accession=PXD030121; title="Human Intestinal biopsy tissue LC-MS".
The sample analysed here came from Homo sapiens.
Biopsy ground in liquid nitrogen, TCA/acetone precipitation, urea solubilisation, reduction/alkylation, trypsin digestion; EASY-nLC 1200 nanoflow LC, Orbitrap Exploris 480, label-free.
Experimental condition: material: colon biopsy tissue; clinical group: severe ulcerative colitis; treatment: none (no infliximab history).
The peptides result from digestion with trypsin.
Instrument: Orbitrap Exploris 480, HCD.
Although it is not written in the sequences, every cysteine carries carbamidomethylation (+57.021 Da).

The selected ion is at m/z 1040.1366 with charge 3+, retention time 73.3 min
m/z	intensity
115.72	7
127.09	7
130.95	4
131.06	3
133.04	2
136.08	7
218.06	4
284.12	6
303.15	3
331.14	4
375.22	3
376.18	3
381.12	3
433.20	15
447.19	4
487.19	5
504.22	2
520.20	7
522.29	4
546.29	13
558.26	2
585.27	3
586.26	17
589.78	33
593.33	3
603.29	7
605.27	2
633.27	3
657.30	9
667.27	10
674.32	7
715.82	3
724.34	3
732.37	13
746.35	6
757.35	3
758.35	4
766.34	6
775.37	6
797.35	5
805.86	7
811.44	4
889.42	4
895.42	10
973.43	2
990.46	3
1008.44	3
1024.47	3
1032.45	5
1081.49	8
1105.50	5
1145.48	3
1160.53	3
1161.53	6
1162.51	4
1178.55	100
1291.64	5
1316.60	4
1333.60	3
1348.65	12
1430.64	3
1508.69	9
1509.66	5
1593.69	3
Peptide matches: unassigned